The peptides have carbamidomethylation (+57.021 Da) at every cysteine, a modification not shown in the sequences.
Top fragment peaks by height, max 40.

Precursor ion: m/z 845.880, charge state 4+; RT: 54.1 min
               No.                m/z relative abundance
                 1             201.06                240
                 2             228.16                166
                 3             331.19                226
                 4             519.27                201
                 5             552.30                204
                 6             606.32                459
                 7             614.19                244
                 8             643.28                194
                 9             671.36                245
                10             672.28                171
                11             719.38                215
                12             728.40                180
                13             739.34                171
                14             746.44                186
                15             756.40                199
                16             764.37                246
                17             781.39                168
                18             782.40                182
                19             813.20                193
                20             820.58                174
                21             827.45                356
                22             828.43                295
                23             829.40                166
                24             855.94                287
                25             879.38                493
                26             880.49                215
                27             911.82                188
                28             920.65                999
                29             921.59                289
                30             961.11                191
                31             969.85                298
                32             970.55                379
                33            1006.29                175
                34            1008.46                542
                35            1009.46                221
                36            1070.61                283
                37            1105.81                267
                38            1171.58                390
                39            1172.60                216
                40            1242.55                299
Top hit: ALETHPDQGGNKEDFAEVAEAYECLSNEEK
Estimated probability: 99%
Modifications: only the fixed ones
Calculated monoisotopic mass: 3379.4787 Da
Measured neutral mass: 3379.491 Da
Marked peaks:
| m/z | ion |
|---|---|
| 519.27 | y4 |
| 552.30 | b5 |
| 606.32 | y5 |
| 614.19 | b17+++ |
| 719.38 | y6 |
| 746.44 | b7-H2O |
| 764.37 | b7 |
| 820.58 | b15++ |
| 855.94 | b16++ |
| 879.38 | y7 |
| 880.49 | y7 iso1 |
| 920.65 | b17++ |
| 961.11 | b18-H2O++ |
| 969.85 | b18++ |
| 1008.46 | y8 |
| 1009.46 | y8 iso1 |
| 1105.81 | b21++ |
| 1171.58 | y9 |
| 1172.60 | y9 iso1 |
| 1242.55 | y10 |

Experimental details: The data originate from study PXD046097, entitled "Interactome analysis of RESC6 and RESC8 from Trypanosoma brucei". The biological source of the sample is Trypanosoma brucei. Sample details: strain: procyclic form 29-13; material: mitochondrial extract; extract: streptavidin pulldown of biotinylated proteins; genotype: RESC6-TurboID, RESC14 RNAi. Proteins were proteolysed with trypsin. Recorded with HCD fragmentation (instrument: Orbitrap Fusion Lumos). MS2 resolution: low (0.5 m/z tolerance).